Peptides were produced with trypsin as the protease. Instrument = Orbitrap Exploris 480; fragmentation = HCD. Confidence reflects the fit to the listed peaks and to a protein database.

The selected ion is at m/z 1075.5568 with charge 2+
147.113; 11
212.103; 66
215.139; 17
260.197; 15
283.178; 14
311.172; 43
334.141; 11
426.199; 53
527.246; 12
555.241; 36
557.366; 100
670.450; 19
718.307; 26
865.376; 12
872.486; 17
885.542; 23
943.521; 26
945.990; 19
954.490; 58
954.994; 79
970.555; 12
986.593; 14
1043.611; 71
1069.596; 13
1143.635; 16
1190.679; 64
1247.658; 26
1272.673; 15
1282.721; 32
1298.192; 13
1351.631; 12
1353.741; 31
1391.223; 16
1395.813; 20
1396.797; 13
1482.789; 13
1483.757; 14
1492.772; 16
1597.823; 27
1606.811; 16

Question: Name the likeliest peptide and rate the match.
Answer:
- EIPNVDEYFGTSQLPSLLK (0.99)

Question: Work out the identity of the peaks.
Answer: 147.113 y1 | 212.103 PN internal | 215.139 a2 | 260.197 y2 | 311.172 PNV internal | 426.199 PNVD internal | 555.241 PNVDE internal | 557.366 y5 | 670.450 y6 | 718.307 PNVDEY internal | 885.542 y8 | 954.490 y17^2 | 954.994 y17^2 isotope | 986.593 y9 | 1043.611 y10 | 1190.679 y11 | 1353.741 y12 | 1482.789 y13 | 1597.823 y14

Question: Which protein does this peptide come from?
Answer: Ribosomal protein uS12 methylthiotransferase RimO (rimO, F0R9I8, Cellulophaga lytica), residues 99 to 117.

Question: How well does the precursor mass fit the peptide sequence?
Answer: Theory gives m/z 1075.5544; the error is then +2.2 ppm.

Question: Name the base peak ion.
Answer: mz=557.366; ion=y5; description=the last 5 residues (PSLLK), charge 1+